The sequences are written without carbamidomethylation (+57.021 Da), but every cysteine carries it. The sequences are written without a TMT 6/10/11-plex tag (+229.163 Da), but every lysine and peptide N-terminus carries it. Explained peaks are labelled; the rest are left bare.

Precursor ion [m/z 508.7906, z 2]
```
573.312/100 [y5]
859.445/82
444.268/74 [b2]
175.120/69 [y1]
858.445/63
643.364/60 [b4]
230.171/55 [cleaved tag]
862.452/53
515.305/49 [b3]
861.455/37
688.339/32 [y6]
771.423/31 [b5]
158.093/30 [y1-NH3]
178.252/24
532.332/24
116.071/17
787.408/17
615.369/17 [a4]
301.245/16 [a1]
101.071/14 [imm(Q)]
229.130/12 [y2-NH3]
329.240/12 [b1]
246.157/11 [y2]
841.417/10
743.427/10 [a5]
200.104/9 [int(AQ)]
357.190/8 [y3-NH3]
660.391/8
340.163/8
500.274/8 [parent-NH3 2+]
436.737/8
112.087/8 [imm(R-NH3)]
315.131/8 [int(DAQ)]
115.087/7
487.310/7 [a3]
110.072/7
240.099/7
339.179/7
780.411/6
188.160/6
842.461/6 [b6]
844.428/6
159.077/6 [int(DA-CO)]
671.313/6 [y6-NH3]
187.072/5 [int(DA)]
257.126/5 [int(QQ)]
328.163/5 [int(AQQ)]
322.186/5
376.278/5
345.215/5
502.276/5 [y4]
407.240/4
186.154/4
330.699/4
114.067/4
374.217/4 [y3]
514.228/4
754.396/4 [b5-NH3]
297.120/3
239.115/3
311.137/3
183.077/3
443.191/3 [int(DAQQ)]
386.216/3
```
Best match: VDAQQAR (0.99)
PTMs: only the fixed ones; Precursor error: +5.2 ppm; Bonds covered: 6 of 6; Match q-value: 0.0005; Order not fixed by the main ion series: none

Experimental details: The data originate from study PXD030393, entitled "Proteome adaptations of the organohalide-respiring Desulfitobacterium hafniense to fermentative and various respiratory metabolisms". organism=Desulfitobacterium hafniense DCB-2. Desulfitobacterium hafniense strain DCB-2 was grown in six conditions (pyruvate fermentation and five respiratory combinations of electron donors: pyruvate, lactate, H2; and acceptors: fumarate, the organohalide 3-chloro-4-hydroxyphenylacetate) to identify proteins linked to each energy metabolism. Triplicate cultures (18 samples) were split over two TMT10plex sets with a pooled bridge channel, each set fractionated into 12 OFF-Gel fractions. Conditions of this sample: strain: DCB-2; material: cells; extract: OFF-Gel peptide fraction; fraction: 05. Proteolysis: trypsin. Fragment spectra were generated by HCD and measured on Orbitrap Fusion Lumos.